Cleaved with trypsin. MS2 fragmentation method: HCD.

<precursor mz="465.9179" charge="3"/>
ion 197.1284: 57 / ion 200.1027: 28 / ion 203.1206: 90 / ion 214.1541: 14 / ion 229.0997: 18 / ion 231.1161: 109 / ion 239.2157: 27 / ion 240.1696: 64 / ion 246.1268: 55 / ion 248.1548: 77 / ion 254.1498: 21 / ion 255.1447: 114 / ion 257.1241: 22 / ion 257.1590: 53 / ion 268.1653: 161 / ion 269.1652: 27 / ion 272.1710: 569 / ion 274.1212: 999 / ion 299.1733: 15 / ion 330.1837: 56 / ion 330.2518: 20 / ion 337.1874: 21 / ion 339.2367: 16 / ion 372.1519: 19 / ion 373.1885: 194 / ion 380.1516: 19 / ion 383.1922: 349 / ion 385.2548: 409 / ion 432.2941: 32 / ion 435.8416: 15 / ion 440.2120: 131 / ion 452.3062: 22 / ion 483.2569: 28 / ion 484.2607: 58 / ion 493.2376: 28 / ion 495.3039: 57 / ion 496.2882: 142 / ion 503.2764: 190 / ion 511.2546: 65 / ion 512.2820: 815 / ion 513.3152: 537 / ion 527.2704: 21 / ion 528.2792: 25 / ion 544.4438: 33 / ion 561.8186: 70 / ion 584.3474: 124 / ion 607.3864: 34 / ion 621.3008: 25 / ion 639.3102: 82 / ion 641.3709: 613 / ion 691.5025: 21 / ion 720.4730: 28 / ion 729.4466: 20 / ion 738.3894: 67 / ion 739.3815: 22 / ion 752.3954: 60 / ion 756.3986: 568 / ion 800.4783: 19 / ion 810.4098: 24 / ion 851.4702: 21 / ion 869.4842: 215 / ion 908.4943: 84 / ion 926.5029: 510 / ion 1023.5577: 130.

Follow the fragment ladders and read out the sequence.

Precursor m/z 465.9179, charge 3+, neutral mass 1394.732 Da.

Series: y; read from: C-terminus; start: water plus a proton (19.018):
y2 272.1710: +253.1532 = perhaps P + R (order unknown)
y3 385.2548: +113.0838 = L/I
y4 513.3152: +128.0604 = Q
y5 584.3474: +71.0322 = A
y6 641.3709: +57.0235 = G
y7 756.3986: +115.0277 = D
y8 869.4842: +113.0856 = L/I
y9 926.5029: +57.0187 = G
y10 1023.5577: +97.0548 = P
Gap between the last y ion and the whole peptide (MH+): 372.18 = an unassigned stretch

b ions in order from the N-terminus, measured from a proton (1.007):
b2 274.1212: +273.1139 = perhaps C(+57.02) + L/I, or S + W (order unknown)
b3 373.1885: +99.0673 = V
b5 527.2704: +154.0819 = perhaps G + P (order unknown)

Together the steps give <273.1139>VPGLDGAQL<253.1532>, with each open stretch written as its mass. Each L may be isoleucine.

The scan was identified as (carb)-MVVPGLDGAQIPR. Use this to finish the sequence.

273.1139: (carb)-MV, 273.115 by calculation
253.1532: PR, 253.154 by calculation
The peptide's calculated mass is 1394.734 Da.

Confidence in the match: 99%
What each peak is: 197.1284 (int. VP); 200.1027 (int. AQ); 246.1268 (a2); 254.1498 (int. VPG); 255.1447 (y2-NH3); 257.1241 (int. GAQ); 257.1590 (y4++); 268.1653 (int. PGL); 272.1710 (y2); 274.1212 (b2); 372.1519 (int. DGAQ); 373.1885 (b3); 383.1922 (int. PGLD); 385.2548 (y3); 440.2120 (int. PGLDG); 495.3039 (y4-H2O); 496.2882 (y4-NH3); 503.2764 (y10-H2O++); 512.2820 (y10++); 513.3152 (y4); 527.2704 (b5); 561.8186 (y11++); 584.3474 (y5); 641.3709 (y6); 738.3894 (y7-H2O); 739.3815 (y7-NH3); 756.3986 (y7); 851.4702 (y8-H2O); 869.4842 (y8); 908.4943 (y9-H2O); 926.5029 (y9); 1023.5577 (y10)